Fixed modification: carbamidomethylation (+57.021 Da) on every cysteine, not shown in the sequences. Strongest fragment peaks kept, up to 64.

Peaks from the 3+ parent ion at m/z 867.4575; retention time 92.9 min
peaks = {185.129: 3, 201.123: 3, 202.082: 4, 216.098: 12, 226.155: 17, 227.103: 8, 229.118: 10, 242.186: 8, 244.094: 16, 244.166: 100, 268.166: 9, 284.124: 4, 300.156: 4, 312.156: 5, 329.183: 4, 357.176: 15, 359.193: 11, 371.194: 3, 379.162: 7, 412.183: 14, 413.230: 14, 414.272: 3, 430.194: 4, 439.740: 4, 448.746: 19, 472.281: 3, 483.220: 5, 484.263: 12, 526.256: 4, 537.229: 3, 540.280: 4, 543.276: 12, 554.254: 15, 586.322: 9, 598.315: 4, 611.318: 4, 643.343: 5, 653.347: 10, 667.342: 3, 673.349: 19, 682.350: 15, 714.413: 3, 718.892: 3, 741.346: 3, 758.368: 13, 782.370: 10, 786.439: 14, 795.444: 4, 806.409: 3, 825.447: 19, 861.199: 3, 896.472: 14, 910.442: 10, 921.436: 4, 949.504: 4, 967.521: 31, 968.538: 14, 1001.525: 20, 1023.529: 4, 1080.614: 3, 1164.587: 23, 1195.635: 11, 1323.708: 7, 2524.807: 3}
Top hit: ATLKPEGQAALDQLYSQLSNLDPK [99%]
Modifications: none; Theoretical neutral mass: 2599.3493 Da; Matched intensity: 80%; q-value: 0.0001; Precursor neutral mass: 2599.351 Da
Peaks accounted for: 185.13 = internal AL | 201.12 = internal LS | 202.08 = internal SN | 216.10 = internal SQ | 226.16 = y2-18 | 227.10 = internal PE | 229.12 = internal LD | 242.19 = internal LK | 244.09 = internal DQ | 244.17 = y2 | 268.17 = b3-18 | 284.12 = internal PEG | 300.16 = internal ALD | 329.18 = internal SQL | 357.18 = internal LDQ | 359.19 = y3 | 371.19 = internal AALD | 379.16 = internal YSQ | 412.18 = internal PEGQ | 413.23 = b8^2+ | 414.27 = b4 | 430.19 = internal SNLD | 439.74 = b9-18^2+ | 448.75 = b9^2+ | 472.28 = y4 | 483.22 = internal PEGQA | 484.26 = b10^2+ | 554.25 = internal PEGQAA | 586.32 = y5 | 598.32 = b12^2+ | 653.35 = b13-18^2+ | 673.35 = y6 | 718.89 = b14^2+ | 786.44 = y7 | 825.45 = b8 | 896.47 = b9 | 949.50 = b10-18 | 967.52 = b10 | 1001.53 = y9 | 1080.61 = b11 | 1164.59 = y10 | 1195.64 = b12 | 1323.71 = b13

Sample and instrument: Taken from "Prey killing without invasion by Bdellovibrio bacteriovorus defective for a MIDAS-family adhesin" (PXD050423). The sample: organism: Escherichia coli prey with Bdellovibrio bacteriovorus predator; strain: B. bacteriovorus HD100 Δbd0875 on E. coli S17-1; material: empty bdelloplasts enriched by Percoll gradient; genotype: predator deletion of bd0875 (MIDAS adhesin). Enzyme: trypsin. Mass spectrometer: Q Exactive. Fragmentation method: HCD.